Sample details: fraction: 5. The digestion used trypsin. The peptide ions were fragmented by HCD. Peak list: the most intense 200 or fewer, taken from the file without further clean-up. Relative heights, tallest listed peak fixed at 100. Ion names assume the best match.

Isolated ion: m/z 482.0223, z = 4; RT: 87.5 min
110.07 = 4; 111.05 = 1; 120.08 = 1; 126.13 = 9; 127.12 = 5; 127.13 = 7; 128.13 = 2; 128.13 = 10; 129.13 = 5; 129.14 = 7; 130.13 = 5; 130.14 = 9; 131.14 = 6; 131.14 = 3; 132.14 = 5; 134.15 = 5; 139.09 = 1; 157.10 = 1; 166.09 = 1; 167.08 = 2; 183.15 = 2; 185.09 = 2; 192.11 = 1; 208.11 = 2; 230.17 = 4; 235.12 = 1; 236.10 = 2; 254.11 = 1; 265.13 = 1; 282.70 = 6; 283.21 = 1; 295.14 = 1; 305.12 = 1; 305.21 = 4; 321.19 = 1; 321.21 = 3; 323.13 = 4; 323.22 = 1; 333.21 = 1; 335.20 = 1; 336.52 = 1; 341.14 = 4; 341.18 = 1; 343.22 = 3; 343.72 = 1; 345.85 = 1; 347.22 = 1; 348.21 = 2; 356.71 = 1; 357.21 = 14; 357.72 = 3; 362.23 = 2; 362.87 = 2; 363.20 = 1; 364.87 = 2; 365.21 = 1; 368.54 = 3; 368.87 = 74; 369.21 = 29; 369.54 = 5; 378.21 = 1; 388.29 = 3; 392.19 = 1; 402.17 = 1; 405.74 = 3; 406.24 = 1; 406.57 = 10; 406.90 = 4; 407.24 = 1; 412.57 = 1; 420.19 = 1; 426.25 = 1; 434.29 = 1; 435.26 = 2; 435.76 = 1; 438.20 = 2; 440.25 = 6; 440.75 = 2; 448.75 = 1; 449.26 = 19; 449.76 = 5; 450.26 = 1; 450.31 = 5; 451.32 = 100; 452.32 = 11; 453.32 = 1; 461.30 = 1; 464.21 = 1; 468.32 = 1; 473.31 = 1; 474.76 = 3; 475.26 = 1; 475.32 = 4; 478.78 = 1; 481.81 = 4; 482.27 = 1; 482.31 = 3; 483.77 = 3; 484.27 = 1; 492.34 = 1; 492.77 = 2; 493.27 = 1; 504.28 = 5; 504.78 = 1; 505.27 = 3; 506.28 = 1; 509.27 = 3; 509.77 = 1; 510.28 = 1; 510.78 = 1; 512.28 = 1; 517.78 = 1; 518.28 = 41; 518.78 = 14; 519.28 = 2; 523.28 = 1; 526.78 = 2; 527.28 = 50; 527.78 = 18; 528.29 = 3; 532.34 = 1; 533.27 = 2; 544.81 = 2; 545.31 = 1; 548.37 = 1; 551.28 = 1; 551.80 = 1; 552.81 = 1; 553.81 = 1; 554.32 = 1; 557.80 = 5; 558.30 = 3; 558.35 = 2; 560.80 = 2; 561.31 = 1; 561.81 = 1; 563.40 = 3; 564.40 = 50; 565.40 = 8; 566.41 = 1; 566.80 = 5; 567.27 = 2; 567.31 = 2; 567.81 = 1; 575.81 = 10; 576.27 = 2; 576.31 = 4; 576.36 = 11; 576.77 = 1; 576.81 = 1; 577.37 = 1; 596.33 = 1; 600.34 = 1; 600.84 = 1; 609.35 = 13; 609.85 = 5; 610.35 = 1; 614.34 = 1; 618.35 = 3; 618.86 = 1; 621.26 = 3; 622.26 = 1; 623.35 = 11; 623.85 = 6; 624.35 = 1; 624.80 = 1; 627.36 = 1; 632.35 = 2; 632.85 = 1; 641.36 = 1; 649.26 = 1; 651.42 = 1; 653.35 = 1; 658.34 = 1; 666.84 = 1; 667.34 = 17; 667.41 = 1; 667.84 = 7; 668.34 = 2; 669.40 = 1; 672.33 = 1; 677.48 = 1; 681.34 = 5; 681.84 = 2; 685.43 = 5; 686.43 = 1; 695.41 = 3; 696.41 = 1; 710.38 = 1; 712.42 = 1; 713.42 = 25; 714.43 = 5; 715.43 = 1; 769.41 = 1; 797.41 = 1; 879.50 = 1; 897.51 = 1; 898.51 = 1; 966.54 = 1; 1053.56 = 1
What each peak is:
imm H: 110.07
reporter: 126.13
reporter: 127.12
reporter: 127.13
reporter: 128.13
reporter: 128.13
reporter: 129.13
reporter: 129.14
reporter: 130.13
reporter: 130.14
reporter: 131.14
reporter: 131.14
reporter: 132.14
reporter: 134.15
internal-PS-CO: 157.10
internal-PS-H2O: 167.08
internal-PS: 185.09
internal-HP: 235.12
y2++: 282.70
y2++ isotope: 283.21
intact tag: 305.21
b4-H2O++: 348.21
b4++: 357.21
b4++ isotope: 357.72
b1: 362.23
b5++: 405.74
b5++ isotope: 406.24
y1-NH3: 434.29
b6-H2O++: 440.25
b6-H2O++ isotope: 440.75
b6++: 449.26
b6++ isotope: 449.76
b6++ 2nd isotope: 450.26
y1: 451.32
y1 isotope: 452.32
y1 2nd isotope: 453.32
b2: 475.32
b7-H2O++: 483.77
b7-H2O++ isotope: 484.27
b7++: 492.77
b7++ isotope: 493.27
b8-H3PO4++: 527.28
b8-H3PO4++ isotope: 527.78
b8-H3PO4++ 2nd isotope: 528.29
a3: 548.37
b3-H2O: 558.35
y2: 564.40
y2 isotope: 565.40
y2 2nd isotope: 566.41
b8-H2O++: 567.27
b9-H3PO4++: 575.81
b8++: 576.27
b9-H3PO4++ isotope: 576.31
b3: 576.36
b8++ isotope: 576.77
b9-H3PO4++ 2nd isotope: 576.81
b3 isotope: 577.37
b9++: 624.80
b10-H3PO4++: 632.35
b10-H3PO4++ isotope: 632.85
internal-PSSS[Phospho]PL: 649.26
y9-NH3++: 666.84
b10-H2O++: 672.33
y3: 677.48
b10++: 681.34
b10++ isotope: 681.84
a4: 685.43
a4 isotope: 686.43
b4-H2O: 695.41
b4-H2O isotope: 696.41
b4: 713.42
b4 isotope: 714.43
b4 2nd isotope: 715.43
b6-H2O: 879.50
b6: 897.51
b6 isotope: 898.51
b7-H2O: 966.54
b8-H3PO4: 1053.56
Top hit: [TMTpro]-GLTHPSSS[Phospho]PLLK[TMTpro], medium, 65% or [TMTpro]-GLTHPSS[Phospho]SPLLK[TMTpro], very low, 30%
Same sequence; the site is what is uncertain.
Observed mass: 1924.060 Da